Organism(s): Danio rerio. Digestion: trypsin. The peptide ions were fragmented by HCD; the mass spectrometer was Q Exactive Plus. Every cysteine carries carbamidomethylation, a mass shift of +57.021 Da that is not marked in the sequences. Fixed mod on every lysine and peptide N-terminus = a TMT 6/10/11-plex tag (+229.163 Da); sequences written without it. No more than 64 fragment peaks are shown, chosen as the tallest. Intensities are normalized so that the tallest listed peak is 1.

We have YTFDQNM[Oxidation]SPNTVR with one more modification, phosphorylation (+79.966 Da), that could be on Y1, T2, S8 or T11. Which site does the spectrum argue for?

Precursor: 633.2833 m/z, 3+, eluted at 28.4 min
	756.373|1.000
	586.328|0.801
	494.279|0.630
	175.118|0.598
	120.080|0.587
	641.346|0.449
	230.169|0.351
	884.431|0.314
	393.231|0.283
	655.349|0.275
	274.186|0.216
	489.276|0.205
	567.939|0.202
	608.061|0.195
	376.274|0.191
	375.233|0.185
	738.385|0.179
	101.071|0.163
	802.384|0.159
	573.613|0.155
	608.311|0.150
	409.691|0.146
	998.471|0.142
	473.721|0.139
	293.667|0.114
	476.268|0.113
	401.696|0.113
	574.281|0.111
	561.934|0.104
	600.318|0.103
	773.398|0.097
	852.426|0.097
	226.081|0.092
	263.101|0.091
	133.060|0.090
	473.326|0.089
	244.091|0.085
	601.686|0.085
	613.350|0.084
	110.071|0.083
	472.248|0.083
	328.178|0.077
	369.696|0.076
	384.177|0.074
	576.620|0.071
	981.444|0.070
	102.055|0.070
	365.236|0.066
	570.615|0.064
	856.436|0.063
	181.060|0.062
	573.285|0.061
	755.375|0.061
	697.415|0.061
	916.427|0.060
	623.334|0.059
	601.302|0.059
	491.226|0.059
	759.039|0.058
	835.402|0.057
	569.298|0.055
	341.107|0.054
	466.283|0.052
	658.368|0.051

S8 bears the modification, and the peptide is YTFDQNM[Oxidation]S[Phospho]PNTVR. The ion evidence from y3 at 375.233, y4 at 489.276 and y5 at 586.328 matches a modified S8 and not a modification on T11. Judged by b2 at 494.279, b3 at 641.346 and b4 at 756.373, the fit is to S8 and not to T2. The assignment to S8 agrees with b2 at 494.279, b3 at 641.346 and b4 at 756.373, while the assignment to Y1 does not.

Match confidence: very high
Marked peaks:
101.071	imm. Q
120.080	imm. F
175.118	y1
230.169	intact tag
244.091	DQ internal
263.101	FD internal
274.186	y2
293.667	y5++
328.178	y6-H3PO4++
365.236	a1
375.233	y3
393.231	b1
401.696	y7-H3PO4++
466.283	a2
472.248	y4-NH3
476.268	b2-H2O
489.276	y4
494.279	b2
569.298	y5-NH3
586.328	y5
613.350	a3
623.334	b3-H2O
641.346	b3
655.349	y6-H3PO4
756.373	b4
802.384	y7-H3PO4
856.436	a5
884.431	b5
916.427	y8-H3PO4
981.444	b6-NH3
998.471	b6